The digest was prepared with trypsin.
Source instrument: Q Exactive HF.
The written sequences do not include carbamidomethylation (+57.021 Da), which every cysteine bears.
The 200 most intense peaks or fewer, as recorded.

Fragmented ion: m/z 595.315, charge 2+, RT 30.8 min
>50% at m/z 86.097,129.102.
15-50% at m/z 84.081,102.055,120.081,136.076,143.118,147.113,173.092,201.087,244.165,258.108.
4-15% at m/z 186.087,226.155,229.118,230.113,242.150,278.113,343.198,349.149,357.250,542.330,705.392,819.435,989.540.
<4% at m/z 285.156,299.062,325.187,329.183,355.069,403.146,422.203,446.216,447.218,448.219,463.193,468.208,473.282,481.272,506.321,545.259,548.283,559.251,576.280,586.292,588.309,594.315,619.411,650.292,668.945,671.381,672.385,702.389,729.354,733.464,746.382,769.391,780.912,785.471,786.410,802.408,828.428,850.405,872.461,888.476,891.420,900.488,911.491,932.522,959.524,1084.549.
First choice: AEGLNYGQLPK, 0.99
Modified residues: none
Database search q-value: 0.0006
Precursor neutral mass: 1188.615 Da
Interpreted peaks: y1 +K 147.113 | y2 +P 244.165 | y3 +L 357.250 | y5 +GQ 542.330 | y6 +Y 705.392 | y7 +N 819.435 | y8 +L 932.522 | y9 +G 989.540 | b2 +AE 201.087 | b3 +G 258.108 | y1-H2O 129.102 | y2-H2O 226.155 | y7-NH3 802.408 | b5-NH3 468.208 | a2 173.092 | a3 230.113 | int GQ 186.087 | int QL 242.150 | int NY 278.113 | int GLN 285.156 | int YGQ 349.149 | int GLNY 448.219 | int NYGQ 463.193 | immonium K-NH3 84.081 | immonium L/I 86.097 | immonium E 102.055 | immonium Y 136.076